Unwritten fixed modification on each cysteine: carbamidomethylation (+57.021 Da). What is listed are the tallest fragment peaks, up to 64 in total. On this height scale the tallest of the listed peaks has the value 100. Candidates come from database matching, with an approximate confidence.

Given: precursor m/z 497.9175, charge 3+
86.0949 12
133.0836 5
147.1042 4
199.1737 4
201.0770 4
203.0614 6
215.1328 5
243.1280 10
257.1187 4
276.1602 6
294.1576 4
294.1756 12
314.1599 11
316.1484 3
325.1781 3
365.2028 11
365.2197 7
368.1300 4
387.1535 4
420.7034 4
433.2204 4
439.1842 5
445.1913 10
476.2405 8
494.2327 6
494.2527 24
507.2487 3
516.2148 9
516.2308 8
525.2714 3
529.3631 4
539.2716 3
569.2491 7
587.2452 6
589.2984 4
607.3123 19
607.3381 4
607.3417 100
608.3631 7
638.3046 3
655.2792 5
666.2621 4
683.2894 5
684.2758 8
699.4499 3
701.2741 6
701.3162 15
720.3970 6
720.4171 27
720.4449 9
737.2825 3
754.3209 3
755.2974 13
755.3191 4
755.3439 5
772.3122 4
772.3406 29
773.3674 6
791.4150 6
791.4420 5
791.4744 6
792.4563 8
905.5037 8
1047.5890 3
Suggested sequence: N(+0.98)SIEAANAIIEAFK
Probability correct: 98%
Alternatives: nothing close
Modified residues: deamidation on N1
Monoisotopic mass: 1490.7617 Da
Precursor error: -20.8 ppm
Bond coverage: 11 of 13
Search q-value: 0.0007
Order taken from the database: N1-S2, F13-K14
Peak labels:
imm(L/I): 86.0949
b2: 203.0614
y2: 294.1756
b3: 316.1484
y3: 365.2197
b4: 445.1913
y4-H2O: 476.2405
y4: 494.2527
b5: 516.2308
b6-H2O: 569.2491
y5: 607.3417
b7-H2O: 683.2894
b7-NH3: 684.2758
b7: 701.3162
y6: 720.4171
b8-H2O: 754.3209
b8-NH3: 755.3191
b8: 772.3406
y7: 791.4744
y8: 905.5037
y10: 1047.5890

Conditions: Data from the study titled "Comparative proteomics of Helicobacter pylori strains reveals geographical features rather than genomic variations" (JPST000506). Recorded for this sample: organism: Helicobacter pylori. Digestion was done with trypsin.